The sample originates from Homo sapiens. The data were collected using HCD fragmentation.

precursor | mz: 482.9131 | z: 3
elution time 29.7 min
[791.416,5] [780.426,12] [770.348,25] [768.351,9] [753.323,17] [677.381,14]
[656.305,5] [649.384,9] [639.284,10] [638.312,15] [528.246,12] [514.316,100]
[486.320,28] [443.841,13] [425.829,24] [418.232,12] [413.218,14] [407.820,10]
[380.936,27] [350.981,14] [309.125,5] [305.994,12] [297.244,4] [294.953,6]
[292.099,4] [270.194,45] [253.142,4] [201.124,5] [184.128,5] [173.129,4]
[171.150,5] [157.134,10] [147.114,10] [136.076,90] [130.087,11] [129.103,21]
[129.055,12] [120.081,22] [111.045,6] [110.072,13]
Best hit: RLPFYNQDHEK
P(correct): 99%
PTMs: none
Elemental formula: C65H95N19O19
Calculated mass: 1445.7052 Da
Matched intensity: 68%
Peak assignments:
[791.416,5][b6] [780.426,12][none] [770.348,25][y6] [768.351,9][none] [753.323,17][y6-NH3] [677.381,14][b5]
[656.305,5][y5] [649.384,9][a5] [639.284,10][y5-NH3] [638.312,15][none] [528.246,12][y4] [514.316,100][b4]
[486.320,28][a4] [443.841,13][none] [425.829,24][none] [418.232,12][none] [413.218,14][y3] [407.820,10][none]
[380.936,27][none] [350.981,14][none] [309.125,5][none] [305.994,12][none] [297.244,4][none] [294.953,6][none]
[292.099,4][none] [270.194,45][b2] [253.142,4][none] [201.124,5][none] [184.128,5][b3++] [173.129,4][none]
[171.150,5][none] [157.134,10][none] [147.114,10][y1] [136.076,90][immonium Y] [130.087,11][y1-NH3] [129.103,21][y1-H2O]
[129.055,12][none] [120.081,22][immonium F] [111.045,6][none] [110.072,13][immonium H]